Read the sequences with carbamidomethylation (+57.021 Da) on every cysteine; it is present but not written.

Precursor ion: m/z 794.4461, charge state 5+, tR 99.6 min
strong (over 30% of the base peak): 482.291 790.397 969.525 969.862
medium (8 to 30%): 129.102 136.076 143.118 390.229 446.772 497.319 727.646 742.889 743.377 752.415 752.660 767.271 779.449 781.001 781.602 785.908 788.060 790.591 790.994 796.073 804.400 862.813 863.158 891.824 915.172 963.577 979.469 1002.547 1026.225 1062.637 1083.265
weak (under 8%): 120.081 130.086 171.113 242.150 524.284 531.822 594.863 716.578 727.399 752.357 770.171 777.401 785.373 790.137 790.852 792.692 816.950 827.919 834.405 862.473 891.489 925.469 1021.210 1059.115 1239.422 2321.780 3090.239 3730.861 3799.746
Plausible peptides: {"NRLLPQGLAVYASPENKKLFEEEKLLRQEGKLEK": 0.90}
Modifications: none; Error: +1.2 ppm; Intensity explained: 49%; Backbone bonds with an ion: 8 of 33; Species: Homo sapiens; Measured neutral mass: 3967.194 Da; Order not fixed by the main ion series: N1-L4, P5-G7, S13-K17, K18-K34
What each peak is: 120.081 F immonium, 129.102 y1-H2O, 130.086 y1-NH3, 136.076 Y immonium, 242.150 internal-GLA, 390.229 b7 2+, 446.772 b8 2+, 482.291 b9 2+, 497.319 b4, 531.822 b10 2+, 779.449 b7, 790.852 parent-H2O 5+, 891.489 y22 3+, 915.172 y23 3+, 963.577 b9, 969.525 y24 3+, 969.862 y24 3+ isotope, 1002.547 y25 3+, 1026.225 y26 3+, 1059.115 y17 2+, 1062.637 b10

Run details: Sample from Homo sapiens. Sample details: strain: K562; material: nuclear fraction; extract: total protein; method: nanoLC-MS/MS Q Exactive Plus, data-dependent; fraction: unfractionated. Proteolytic enzyme: trypsin. Spectra were acquired by HCD fragmentation.